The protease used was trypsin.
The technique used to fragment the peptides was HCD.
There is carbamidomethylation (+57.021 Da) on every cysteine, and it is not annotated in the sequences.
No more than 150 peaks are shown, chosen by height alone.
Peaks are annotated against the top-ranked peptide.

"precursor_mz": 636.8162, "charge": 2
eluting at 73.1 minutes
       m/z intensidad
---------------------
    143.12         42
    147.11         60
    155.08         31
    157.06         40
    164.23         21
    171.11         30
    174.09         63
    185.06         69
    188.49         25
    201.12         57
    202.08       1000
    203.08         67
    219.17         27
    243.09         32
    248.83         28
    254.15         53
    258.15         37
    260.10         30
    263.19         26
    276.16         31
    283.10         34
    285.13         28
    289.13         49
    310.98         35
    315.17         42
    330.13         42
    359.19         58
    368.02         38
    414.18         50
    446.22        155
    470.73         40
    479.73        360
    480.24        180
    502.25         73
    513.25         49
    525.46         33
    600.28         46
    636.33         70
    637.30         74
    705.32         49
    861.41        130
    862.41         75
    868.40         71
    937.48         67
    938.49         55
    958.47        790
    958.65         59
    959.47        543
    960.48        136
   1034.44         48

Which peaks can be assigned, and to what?
y1 (147.11), y3 (359.19), y4 (446.22), y6 (705.32), y8 (861.41), y9 (958.47), y9(2+) (479.73), b2 (202.08), b3 (315.17), y9-H2O(2+) (470.73), b2-NH3 (185.06), a2 (174.09), int. PG (155.08), int. PGV (254.15), int. VC (260.10), int. PGVC (414.18), int. PGVCV (513.25), int. PGVCVS (600.28), b2 13C (203.08), y9(2+) 13C (480.24), y8 13C (862.41), y9 13C (959.47), y9 13C2 (960.48)

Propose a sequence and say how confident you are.
  SNIPGVCVSPDK: 0.99